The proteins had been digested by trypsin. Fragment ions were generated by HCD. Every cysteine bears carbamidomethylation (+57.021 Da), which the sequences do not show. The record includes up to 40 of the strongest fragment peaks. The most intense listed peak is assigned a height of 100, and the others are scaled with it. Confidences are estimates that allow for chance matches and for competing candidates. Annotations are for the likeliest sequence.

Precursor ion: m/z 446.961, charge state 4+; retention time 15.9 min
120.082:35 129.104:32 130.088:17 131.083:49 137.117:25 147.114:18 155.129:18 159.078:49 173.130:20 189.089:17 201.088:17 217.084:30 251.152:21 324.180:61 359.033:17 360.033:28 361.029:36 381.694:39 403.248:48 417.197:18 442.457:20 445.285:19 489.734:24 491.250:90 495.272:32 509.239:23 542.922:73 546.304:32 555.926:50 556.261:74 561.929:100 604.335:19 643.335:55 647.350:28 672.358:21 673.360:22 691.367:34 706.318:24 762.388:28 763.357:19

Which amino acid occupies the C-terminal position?
That is lysine (K).

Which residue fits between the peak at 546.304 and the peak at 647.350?
A residue mass of 101.048, that of threonine (T), matches the observed gap of 101.046.

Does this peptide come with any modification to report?
No, none.

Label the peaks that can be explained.
120.082  immonium F
129.104  y1-H2O+
130.088  y1-NH3+
131.083  y2++
147.114  y1+
159.078  b2+
189.089  internal DT-CO
217.084  internal DT
324.180  y5++
381.694  y6++
442.457  precursor-H2O++++
489.734  y8++
509.239  y12+++
542.922  y13+++
546.304  y4+
561.929  y14+++
647.350  y5+
762.388  y6+
763.357  y12++

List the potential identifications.
TGTFREDTDDTERNK
Certainty: confident
Other candidates: n/a

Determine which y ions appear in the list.
y1, y2, y4, y5, y6, y8, y12, y13 and y14.

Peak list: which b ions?
b2.